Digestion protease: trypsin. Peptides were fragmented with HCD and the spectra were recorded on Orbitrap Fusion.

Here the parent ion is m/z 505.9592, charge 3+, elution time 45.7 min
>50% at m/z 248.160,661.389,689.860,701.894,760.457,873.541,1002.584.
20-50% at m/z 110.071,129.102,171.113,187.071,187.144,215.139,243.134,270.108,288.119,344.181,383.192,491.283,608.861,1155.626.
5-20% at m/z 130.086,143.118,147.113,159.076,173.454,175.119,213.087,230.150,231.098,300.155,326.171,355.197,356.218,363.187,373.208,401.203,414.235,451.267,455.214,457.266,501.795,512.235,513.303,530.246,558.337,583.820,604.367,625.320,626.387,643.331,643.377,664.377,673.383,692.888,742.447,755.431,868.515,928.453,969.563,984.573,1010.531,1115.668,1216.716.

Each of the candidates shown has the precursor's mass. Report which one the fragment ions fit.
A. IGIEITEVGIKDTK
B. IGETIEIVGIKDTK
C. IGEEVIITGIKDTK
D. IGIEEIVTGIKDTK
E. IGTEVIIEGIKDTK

Answer: B (IGETIEIVGIKDTK).

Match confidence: very high
Interpreted peaks: 248.160 y2, 661.389 y6, 760.457 y7, 1002.584 y9, 701.894 y13++, 873.541 y8, 171.113 b2, 288.119 int(GET), 187.144 int(TI-CO), 491.283 y4, 129.102 y1-H2O, 215.139 int(TI), 187.071 int(GE), 270.108 int(GET-H2O), 383.192 b4-H2O, 608.861 y11++, 243.134 int(IE), 344.181 int(ETI), 143.118 a2, 363.187 y3, 147.113 y1, 558.337 y10++, 643.331 b6, 692.888 y13-H2O++, 1115.668 y10, 625.320 b6-H2O, 414.235 int(GIKD), 401.203 b4, 501.795 y9++, 984.573 y9-H2O, 230.150 y2-H2O, 604.367 y5, 300.155 b3, 673.383 y12++, 326.171 int(ETI-H2O), 213.087 int(ET-H2O), 159.076 int(GE-CO), 643.377 y6-H2O, 1216.716 y11, 231.098 int(ET), 457.266 int(TIEI), 356.218 int(IEI), 130.086 y1-NH3, 373.208 a4, 742.447 y7-H2O, 664.377 y12-H2O++